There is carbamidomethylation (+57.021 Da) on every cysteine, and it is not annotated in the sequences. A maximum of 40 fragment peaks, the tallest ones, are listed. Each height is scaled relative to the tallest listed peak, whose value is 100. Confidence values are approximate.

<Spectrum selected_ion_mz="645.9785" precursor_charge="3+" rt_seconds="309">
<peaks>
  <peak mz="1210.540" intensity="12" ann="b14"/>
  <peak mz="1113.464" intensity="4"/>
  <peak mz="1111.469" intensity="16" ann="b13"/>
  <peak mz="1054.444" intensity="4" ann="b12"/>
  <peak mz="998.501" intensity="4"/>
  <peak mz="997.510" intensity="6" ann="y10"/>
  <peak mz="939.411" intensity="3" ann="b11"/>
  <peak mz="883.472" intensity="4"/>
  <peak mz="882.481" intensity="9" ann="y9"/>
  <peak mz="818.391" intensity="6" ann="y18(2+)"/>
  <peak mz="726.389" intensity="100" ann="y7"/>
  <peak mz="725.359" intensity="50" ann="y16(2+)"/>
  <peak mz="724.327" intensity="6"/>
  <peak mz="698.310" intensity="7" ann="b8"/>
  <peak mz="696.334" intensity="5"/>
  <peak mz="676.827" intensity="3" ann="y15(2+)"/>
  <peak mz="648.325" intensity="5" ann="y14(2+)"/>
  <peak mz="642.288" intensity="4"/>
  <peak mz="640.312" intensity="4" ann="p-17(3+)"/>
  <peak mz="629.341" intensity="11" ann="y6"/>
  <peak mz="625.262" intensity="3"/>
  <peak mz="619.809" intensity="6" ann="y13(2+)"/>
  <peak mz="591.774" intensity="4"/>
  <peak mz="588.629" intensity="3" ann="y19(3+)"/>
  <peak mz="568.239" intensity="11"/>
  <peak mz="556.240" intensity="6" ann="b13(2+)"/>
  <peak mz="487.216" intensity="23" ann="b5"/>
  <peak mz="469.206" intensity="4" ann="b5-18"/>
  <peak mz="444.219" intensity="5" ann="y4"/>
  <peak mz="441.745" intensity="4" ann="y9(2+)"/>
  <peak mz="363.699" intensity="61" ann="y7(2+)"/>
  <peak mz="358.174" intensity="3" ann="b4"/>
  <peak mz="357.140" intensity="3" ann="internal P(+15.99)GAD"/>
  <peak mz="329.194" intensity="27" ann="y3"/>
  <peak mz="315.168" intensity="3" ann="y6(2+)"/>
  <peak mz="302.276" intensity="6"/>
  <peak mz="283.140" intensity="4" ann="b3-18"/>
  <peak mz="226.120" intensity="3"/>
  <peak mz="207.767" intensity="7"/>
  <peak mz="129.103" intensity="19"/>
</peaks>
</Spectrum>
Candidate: GDKGEPGGP(+15.99)GADGVPGKDGPR (favoured, 70%)
Observed mass: 1934.914 Da

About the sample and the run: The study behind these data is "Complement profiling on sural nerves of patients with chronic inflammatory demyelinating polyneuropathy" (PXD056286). Species sampled: Homo sapiens. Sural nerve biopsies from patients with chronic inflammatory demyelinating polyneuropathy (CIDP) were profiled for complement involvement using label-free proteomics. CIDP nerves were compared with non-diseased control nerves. Sample details: material: sural nerve. Proteins were digested with trypsin. Setup: Q Exactive HF, HCD.